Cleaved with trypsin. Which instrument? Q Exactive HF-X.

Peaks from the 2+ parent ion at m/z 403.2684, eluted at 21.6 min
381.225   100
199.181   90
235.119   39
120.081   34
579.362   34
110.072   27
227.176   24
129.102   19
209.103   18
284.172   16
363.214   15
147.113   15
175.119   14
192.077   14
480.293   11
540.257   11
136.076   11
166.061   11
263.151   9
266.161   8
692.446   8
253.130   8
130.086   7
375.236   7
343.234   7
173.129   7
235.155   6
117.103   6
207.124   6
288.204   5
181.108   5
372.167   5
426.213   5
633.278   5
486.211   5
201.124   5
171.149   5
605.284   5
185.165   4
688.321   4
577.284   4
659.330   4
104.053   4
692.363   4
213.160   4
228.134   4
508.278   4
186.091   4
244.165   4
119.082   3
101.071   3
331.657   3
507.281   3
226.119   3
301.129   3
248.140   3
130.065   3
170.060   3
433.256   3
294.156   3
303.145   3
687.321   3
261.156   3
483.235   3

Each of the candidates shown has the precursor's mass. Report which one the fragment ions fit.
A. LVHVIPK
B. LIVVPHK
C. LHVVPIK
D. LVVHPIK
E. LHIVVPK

B

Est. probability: 0.99
Fragment ions:
147.113	y1
284.172	y2
381.225	y3
480.293	y4
579.362	y5
692.446	y6
227.176	b2
129.102	y1-18
130.086	y1-17
266.161	y2-18
363.214	y3-18
199.181	a2
185.165	int(IV-28)
207.124	int(PH-28)
213.160	int(IV)
235.119	int(PH)
433.256	int(VVPH)
110.072	imm(H)